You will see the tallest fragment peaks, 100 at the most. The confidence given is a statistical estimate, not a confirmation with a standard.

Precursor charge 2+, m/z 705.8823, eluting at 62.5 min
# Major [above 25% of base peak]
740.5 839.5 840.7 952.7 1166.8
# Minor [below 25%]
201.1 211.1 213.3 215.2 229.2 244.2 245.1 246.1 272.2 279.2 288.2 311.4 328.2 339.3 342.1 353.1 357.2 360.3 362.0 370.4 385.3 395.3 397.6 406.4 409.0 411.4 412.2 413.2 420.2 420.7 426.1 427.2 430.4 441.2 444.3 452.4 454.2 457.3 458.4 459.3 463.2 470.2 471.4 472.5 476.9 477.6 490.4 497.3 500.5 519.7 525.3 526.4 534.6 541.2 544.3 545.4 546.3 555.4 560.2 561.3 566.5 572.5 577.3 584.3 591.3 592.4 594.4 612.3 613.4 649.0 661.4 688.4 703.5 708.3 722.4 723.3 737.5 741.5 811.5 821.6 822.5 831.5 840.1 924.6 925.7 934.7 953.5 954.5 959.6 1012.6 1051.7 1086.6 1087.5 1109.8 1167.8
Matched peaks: 245.1 y2; 353.1 b3; 360.3 y3; 454.2 b4; 476.9 b9²⁺; 541.2 b5; 572.5 y5; 594.4 b6-H2O; 612.3 b6; 722.4 b7-H2O; 740.5 b7; 741.5 b7 13C; 821.6 b8-H2O; 822.5 b8-NH3; 839.5 b8; 952.7 b9; 953.5 b9 13C; 1051.7 b10; 1166.8 b11; 1167.8 b11 13C
Ranking:
1. TNHTSAQVIVDLL (prob. 99%)
Modifications: none | Calculated mass: 1409.7514 Da | Error: -1.0 ppm | Share of listed intensity explained: 37% | Observed mass: 1409.750 Da | Specificity: one end was not made by the enzyme

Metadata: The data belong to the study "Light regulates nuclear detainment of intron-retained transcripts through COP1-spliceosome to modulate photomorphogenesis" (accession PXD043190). organism=Arabidopsis thaliana. The sample: genotype: DCS4 overexpression (Flag tag); treatment: immunoprecipitation bait DCS4 (Flag tag). The peptides come from proteins digested with trypsin. The instrument was Orbitrap Fusion, and the fragmentation method was HCD. Low-resolution MS/MS; allow 0.5 m/z on fragment masses.